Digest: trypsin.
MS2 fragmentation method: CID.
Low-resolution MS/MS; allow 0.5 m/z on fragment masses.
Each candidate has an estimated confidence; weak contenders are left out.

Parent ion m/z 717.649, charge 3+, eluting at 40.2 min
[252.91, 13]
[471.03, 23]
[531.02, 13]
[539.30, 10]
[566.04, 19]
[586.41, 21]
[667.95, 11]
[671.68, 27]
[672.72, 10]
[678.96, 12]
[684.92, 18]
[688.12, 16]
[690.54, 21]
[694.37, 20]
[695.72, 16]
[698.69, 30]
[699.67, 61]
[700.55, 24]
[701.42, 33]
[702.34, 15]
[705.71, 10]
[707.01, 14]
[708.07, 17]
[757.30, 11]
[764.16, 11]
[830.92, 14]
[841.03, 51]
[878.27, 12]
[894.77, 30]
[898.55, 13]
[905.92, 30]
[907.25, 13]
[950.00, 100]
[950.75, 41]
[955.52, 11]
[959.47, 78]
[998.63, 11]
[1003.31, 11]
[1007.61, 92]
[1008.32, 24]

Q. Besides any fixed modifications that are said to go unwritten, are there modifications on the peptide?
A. No modifications to list.

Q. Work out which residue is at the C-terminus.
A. Lysine, i.e. K.

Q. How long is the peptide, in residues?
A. The peptide has 17 residues.

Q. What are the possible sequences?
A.
- HDCDLLREQYEEEQESK [99%]

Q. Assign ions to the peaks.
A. b2 = 252.91, b4 = 471.03, b12-H2O²⁺ = 757.30, b13²⁺ = 830.92, y13²⁺ = 841.03, y7 = 878.27, b14²⁺ = 894.77, y14²⁺ = 898.55, y15²⁺ = 950.00, b15²⁺ = 959.47, y16-H2O²⁺ = 998.63, b16²⁺ = 1003.31, y16²⁺ = 1007.61

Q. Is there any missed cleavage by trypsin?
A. Yes, 1; the enzyme did not cut after R7.

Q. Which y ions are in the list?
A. y7, y13, y14, y15 and y16.